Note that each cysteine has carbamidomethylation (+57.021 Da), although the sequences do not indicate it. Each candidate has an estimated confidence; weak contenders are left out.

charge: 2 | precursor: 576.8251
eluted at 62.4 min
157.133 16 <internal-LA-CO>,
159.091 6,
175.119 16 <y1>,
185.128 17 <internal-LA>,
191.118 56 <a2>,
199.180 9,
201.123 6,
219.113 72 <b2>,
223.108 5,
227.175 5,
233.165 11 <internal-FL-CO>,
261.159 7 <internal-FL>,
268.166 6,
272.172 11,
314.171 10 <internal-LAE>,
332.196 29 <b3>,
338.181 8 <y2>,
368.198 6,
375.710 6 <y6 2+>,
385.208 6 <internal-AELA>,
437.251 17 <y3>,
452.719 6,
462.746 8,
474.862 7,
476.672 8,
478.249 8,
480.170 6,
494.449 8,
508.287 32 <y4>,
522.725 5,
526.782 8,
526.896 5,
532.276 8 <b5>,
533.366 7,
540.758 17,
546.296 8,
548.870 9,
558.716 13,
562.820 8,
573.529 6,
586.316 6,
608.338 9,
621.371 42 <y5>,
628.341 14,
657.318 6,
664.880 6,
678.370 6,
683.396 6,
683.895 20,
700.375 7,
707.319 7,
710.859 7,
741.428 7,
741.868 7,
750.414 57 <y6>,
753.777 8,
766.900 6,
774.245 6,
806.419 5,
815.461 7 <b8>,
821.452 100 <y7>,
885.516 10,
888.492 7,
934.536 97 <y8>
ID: AFLAELAVYR
Confidence: 99%
Calculated monoisotopic mass: 1151.6339 Da
Precursor error: +1.5 ppm
Intensity explained: 64%
Cleavages seen: 8 of 9

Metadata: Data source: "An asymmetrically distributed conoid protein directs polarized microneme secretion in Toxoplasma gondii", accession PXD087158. Sample: Toxoplasma gondii ME49. Biotinylated proteins enriched on streptavidin magnetic beads, separated by SDS-PAGE, in-gel reduced, alkylated and trypsin-digested; peptides analysed by LC-MS/MS on Orbitrap Astral and Orbitrap Eclipse. Digestion was done with trypsin.